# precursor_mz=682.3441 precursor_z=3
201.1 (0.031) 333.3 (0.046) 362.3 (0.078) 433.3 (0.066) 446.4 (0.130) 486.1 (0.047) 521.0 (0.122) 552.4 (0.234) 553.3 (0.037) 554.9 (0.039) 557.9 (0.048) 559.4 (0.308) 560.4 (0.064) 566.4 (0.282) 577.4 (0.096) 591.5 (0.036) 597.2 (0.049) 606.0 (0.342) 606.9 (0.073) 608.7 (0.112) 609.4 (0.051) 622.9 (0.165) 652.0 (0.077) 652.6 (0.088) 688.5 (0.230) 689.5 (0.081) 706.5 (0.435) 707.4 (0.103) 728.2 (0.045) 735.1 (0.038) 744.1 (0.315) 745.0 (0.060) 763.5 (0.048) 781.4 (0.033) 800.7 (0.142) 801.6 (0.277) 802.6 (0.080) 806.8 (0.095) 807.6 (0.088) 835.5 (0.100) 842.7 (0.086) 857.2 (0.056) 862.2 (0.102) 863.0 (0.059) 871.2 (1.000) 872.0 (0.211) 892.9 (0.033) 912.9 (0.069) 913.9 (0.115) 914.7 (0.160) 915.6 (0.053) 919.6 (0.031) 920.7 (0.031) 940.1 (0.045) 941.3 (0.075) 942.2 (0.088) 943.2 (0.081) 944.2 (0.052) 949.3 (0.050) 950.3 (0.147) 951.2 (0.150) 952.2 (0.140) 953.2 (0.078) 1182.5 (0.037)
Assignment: no confident match
Neutral mass: 2044.010 Da

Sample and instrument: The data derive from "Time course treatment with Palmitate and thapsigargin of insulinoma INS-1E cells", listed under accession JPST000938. Biological source: Rattus rattus. Sample details: material: INS-1E insulinoma cells; strain: INS-1E. Digestion: trypsin. Acquisition: CID on LTQ Orbitrap Velos. The fragment scans are low resolution (about ±0.5 m/z).